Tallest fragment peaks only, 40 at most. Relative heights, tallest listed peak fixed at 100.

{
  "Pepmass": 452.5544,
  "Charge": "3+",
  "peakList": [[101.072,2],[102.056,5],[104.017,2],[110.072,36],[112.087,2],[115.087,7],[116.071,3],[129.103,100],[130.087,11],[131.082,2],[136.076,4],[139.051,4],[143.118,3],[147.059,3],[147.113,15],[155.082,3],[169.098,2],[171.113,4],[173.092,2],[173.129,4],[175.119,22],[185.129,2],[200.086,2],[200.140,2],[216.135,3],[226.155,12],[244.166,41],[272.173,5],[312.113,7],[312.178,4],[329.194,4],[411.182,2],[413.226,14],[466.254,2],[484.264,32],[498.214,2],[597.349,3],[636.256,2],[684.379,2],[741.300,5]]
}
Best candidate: HC(pam)VSSSSLATHR
Confidence: 75%
Alternative assignments: another sequence or form (25%)
Observed mass: 1354.641 Da
Peak assignments:
175.119 y1
312.178 y2
413.226 y3
484.264 y4
597.349 y5
684.379 y6
312.113 b2
411.182 b3
498.214 b4
466.254 y4-H2O
741.300 b7-H2O
110.072 Imm-H
112.087 Imm-R-NH3

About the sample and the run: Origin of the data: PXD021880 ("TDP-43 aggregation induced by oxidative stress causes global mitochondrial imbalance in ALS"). Sample origin: Mus musculus. The protease here was trypsin. Spectra from Q Exactive HF. Multiply charged fragments may be listed at their singly charged m/z, since the data were charge-deconvoluted.